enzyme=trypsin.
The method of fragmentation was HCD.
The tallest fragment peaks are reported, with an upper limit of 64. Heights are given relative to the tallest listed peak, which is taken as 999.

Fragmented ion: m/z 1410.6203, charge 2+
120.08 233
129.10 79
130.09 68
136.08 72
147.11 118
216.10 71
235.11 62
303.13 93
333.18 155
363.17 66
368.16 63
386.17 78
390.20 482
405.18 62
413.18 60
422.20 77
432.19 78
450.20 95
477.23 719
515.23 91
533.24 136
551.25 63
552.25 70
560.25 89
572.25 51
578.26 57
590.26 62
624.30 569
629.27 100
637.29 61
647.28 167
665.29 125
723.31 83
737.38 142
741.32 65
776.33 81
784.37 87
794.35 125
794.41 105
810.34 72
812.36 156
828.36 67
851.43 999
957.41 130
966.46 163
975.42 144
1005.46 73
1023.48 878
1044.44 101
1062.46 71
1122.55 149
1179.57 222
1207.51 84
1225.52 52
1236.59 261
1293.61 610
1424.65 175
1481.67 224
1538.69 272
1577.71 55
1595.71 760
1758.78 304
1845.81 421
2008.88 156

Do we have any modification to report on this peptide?
The answer is no.

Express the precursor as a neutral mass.
First m/z − 1.00728, then × 2: 2819.226 Da.

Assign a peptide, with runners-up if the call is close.
FSSGATGGFYSYGGGMGGGVGDGGLFSGGEK
Assignment confidence: 0.98

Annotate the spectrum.
120.08 = imm F, 129.10 = y(1)-H2O, 130.09 = y(1)-NH3, 136.08 = imm Y, 147.11 = y(1), 216.10 = SGA internal, 235.11 = b(2), 303.13 = SSGA internal, 333.18 = y(3), 363.17 = TGGF internal, 390.20 = y(4), 422.20 = a(5), 432.19 = b(5)-H2O, 450.20 = b(5), 477.23 = y(5), 533.24 = b(6)-H2O, 551.25 = b(6), 590.26 = b(7)-H2O, 624.30 = y(6), 637.29 = a(8), 647.28 = b(8)-H2O, 665.29 = b(8), 737.38 = y(7), 784.37 = a(9), 794.35 = b(9)-H2O, 794.41 = y(8), 812.36 = b(9), 851.43 = y(9), 957.41 = b(10)-H2O, 966.46 = y(10), 975.42 = b(10), 1005.46 = y(11)-H2O, 1023.48 = y(11), 1044.44 = b(11)-H2O, 1062.46 = b(11), 1122.55 = y(12), 1179.57 = y(13), 1207.51 = b(12)-H2O, 1225.52 = b(12), 1236.59 = y(14), 1293.61 = y(15), 1424.65 = y(16), 1481.67 = y(17), 1538.69 = y(18), 1577.71 = y(19)-H2O, 1595.71 = y(19), 1758.78 = y(20), 1845.81 = y(21), 2008.88 = y(22)

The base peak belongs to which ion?
m/z 851.43 is y(9): the last 9 residues (GGLFSGGEK), charge 1+.

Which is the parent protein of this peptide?
Keratin, type I cytoskeletal 24 (KRT24, Q2M2I5), residues 111 to 141.